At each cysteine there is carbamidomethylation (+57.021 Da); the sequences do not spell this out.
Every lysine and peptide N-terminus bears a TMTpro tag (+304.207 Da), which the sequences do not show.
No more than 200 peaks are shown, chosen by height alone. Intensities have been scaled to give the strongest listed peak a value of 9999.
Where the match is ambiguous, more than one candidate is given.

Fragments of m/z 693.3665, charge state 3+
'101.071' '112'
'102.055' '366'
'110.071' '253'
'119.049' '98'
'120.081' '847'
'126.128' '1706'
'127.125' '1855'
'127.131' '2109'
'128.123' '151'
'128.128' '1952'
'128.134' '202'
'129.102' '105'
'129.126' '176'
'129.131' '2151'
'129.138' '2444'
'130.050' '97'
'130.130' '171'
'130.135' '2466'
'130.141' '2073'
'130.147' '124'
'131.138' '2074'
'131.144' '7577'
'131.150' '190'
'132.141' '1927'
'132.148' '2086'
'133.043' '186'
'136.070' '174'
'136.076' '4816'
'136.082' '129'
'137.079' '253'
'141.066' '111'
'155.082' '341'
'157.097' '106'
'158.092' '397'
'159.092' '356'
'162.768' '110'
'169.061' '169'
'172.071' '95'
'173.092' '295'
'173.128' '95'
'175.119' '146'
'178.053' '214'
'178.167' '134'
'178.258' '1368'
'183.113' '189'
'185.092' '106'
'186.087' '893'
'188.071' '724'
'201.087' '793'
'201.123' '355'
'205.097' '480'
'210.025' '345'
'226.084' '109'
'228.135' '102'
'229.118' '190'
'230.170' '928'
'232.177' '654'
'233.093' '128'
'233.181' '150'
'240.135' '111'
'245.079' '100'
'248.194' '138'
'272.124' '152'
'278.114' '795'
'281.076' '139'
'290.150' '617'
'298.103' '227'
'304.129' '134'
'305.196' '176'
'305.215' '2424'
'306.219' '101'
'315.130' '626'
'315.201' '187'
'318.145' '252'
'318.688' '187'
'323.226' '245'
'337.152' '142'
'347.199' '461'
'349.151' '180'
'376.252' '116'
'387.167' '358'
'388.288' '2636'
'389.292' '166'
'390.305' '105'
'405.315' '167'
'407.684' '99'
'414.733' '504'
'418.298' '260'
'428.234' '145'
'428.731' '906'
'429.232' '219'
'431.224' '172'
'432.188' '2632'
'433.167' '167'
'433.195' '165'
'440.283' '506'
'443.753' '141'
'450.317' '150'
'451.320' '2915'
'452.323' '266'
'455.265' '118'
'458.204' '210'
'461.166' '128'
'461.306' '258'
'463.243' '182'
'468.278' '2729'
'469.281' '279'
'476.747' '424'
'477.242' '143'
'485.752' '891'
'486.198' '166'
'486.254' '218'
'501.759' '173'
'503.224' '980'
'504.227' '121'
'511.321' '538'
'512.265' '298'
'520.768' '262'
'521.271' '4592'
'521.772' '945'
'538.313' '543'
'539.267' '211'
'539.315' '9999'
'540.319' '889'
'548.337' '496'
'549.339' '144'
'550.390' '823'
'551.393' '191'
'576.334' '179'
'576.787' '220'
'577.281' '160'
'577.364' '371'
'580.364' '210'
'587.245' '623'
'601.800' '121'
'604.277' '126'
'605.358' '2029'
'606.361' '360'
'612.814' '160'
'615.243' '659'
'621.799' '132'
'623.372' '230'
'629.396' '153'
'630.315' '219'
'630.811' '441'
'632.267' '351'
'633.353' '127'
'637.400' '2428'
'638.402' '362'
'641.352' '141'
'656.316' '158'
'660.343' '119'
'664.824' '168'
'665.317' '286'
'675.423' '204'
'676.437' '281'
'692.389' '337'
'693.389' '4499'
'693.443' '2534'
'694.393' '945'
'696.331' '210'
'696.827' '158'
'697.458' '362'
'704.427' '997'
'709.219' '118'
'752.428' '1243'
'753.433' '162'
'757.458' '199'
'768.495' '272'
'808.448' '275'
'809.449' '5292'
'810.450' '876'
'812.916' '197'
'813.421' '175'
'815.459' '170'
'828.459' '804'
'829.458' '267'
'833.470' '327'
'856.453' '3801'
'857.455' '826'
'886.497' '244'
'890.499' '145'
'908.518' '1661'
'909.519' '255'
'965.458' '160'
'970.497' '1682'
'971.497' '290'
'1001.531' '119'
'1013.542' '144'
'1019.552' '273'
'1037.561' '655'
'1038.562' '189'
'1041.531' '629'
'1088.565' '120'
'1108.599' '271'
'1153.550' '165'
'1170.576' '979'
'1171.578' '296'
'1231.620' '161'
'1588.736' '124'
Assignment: YAPGYNAEVGDKW
Confidence: 99%
PTMs: only the fixed ones
Elemental formula: C84[13C]14H142N18[15N]4O27
Monoisotopic mass: 2077.0766 Da
Mass error: +0.5 ppm
Intensity explained: 66%
Backbone bonds with an ion: 10 of 12
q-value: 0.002
Organism: Mus musculus
Neutral mass: 2077.078 Da
Fragment matches: b2 (539.32) | reporter ion (131.14) | y4 (809.45) | Imm-Y (136.08) | b5 (856.45) | b1 (468.28) | int. PGYN (432.19) | reporter ion (130.14) | reporter ion (129.14) | y2 (637.40) | cleaved tag (305.22) | reporter ion (129.13) | reporter ion (127.13) | reporter ion (132.15) | reporter ion (131.14) | reporter ion (130.14) | int. GDK (605.36) | reporter ion (128.13) | reporter ion (132.14) | reporter ion (127.13) | reporter ion (126.13) | b6 (970.50) | y5 (908.52) | y3 (752.43) | int. VGDK (704.43) | int. PGYNA (503.22) | b8 (1170.58) | int. NA (186.09) | b2 isotope (540.32) | y4 isotope (810.45) | b5 isotope (857.46) | a5 (828.46) | int. YN (278.11) | int. AE (201.09) | y6 (1037.56) | b7 (1041.53) | int. NAE (315.13) | a2 (511.32) | a1 (440.28) | int. DK (548.34) | y1 (205.10) | int. NA-CO (158.09) | Imm-E (102.06) | y2 isotope (638.40) | int. GDK isotope (606.36) | Imm-W (159.09) | int. EV-CO (201.12) | int. PGYNAE (632.27) | int. PG (155.08) | b8 isotope (1171.58) | int. AE-CO (173.09) | b6 isotope (971.50) | b1 isotope (469.28) | y6-H2O (1019.55) | y7 (1108.60) | a5 isotope (829.46) | y5 isotope (909.52) | Imm-Y isotope (137.08) | int. PGY (318.15) | reporter ion (128.13) | reporter ion (131.15) | int. EV (229.12) | y6 isotope (1038.56) | int. YNA (349.15) | reporter ion (129.13) | reporter ion (130.13) | b8-NH3 (1153.55) | int. PGYN isotope (433.20) | y3 isotope (753.43) | int. VGD (272.12) | reporter ion (128.12) | y5-H2O (890.50) | int. DK isotope (549.34) | a7 (1013.54) | reporter ion (130.15) | int. PGYNA isotope (504.23) | int. VG (157.10) | int. VG-CO (129.10) | cleaved tag isotope (306.22)

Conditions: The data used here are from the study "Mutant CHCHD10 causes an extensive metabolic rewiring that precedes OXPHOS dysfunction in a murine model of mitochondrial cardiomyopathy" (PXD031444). Material from Mus musculus was analysed. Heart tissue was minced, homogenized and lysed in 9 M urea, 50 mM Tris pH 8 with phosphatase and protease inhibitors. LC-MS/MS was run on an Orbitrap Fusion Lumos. Conditions of this sample: material: heart. The proteins were cleaved with trypsin. Acquisition: HCD on Orbitrap Fusion Lumos.